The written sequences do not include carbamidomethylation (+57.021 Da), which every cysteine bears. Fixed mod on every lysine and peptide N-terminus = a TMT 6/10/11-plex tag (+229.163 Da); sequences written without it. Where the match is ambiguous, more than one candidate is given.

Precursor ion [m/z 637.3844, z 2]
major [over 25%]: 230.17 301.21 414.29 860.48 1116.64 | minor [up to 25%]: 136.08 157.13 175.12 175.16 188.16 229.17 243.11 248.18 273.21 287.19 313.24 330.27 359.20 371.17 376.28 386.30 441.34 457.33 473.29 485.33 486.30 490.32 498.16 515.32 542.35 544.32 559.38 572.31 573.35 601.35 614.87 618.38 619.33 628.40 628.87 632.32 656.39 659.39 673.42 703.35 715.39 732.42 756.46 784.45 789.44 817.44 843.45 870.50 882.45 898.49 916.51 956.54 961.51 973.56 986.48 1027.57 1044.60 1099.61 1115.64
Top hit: ALAGNQNK (very high, 99%)
Molecular formula: C49[13C]8H98N14[15N]2O16
Calculated mass: 1272.7556 Da
Error: -1.0 ppm
Matched intensity: 67%
Bonds covered: 7 of 7
Protein match: Murinoglobulin-1 (Mug1, P28665)
Taxon: Mus musculus
Neutral mass: 1272.754 Da
Interpreted peaks: {"tag ion": 230.17, "b1": 301.21, "b2": 414.29, "y6": 860.48, "y5": 789.44, "a1": 273.21, "y1": 376.28, "b3": 485.33, "y7": 973.56, "y2": 490.32, "b5": 656.39, "precursor-NH3++": 628.87, "b4": 542.35, "a2": 386.30, "y3": 618.38, "b6": 784.45, "y4": 732.42, "b7": 898.49, "a6": 756.46, "y6-NH3": 843.45, "y3-NH3": 601.35, "a3": 457.33, "y7-NH3": 956.54, "a5": 628.40, "internal-NQ": 243.11, "a7": 870.50, "internal-AGNQ": 371.17, "y4-NH3": 715.39, "y2-NH3": 473.29}

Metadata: Material from Mus musculus was analysed. Ex vivo enhanced RNA interactome capture (eRIC) was used to define the RNA-bound proteomes of mouse brain, kidney and liver, comparing UV-crosslinked organ cryosections with non-crosslinked controls and with the total proteome input. Organ cryosections UV-crosslinked (254 nm) or not, lysed, poly(A) RNPs captured on LNA2.T beads and RNase-eluted; SP3 digestion, TMT10plex labelling, high-pH fractionation; nano-LC C18 on Orbitrap Fusion Lumos, positive DDA. Experimental condition: strain: C57BL/6J; genotype: wild type. The digesting enzyme was trypsin. The instrument used was Orbitrap Fusion Lumos.